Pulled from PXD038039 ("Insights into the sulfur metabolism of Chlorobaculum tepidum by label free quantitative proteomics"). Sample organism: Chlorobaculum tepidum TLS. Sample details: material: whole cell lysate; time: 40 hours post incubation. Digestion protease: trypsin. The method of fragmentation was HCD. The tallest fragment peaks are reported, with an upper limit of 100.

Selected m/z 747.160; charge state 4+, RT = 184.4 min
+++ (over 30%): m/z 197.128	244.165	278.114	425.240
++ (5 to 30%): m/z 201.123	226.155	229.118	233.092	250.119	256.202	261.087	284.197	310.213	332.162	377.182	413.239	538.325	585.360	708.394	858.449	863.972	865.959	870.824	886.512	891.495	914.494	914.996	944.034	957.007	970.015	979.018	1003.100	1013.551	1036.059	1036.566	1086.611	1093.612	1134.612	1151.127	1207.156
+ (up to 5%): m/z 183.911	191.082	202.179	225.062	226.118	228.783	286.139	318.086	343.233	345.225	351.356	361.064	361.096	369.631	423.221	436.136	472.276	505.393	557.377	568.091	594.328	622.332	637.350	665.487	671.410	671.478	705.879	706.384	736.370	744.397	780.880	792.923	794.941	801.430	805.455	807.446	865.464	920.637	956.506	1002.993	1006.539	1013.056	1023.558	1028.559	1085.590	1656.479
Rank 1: YNVPVLDIGQSVIHNHLSLGMLIEVPK (confidence 90%)
PTMs: none
Matched intensity: 43%
Cleavages seen: 12 of 26
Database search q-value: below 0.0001
Protein match: Phosphoserine phosphatase (serB, Q8KFZ7)
Residues: 28-54
Organism: Chlorobaculum tepidum
Observed mass: 2984.611 Da
Stretches of unproven order: Y1-N2, P4-V5, L6-D7, G9-Q10, S11-L17, S18-L19, G20-L22, P26-K27
Fragment ions: 226.155 (y2-H2O) | 244.165 (y2) | 250.119 (a2) | 261.087 (b2-NH3) | 278.114 (b2) | 286.139 (int(DIG)) | 310.213 (int(PVL)) | 343.233 (y3) | 377.182 (b3) | 425.240 (int(PVLD)) | 472.276 (y4) | 538.325 (int(PVLDI)) | 585.360 (y5) | 801.430 (b7) | 886.512 (y8) | 891.495 (y16-H2O 2+) | 914.494 (b8) | 944.034 (y17 2+) | 1036.566 (y19 2+) | 1086.611 (y10) | 1207.156 (y22 2+)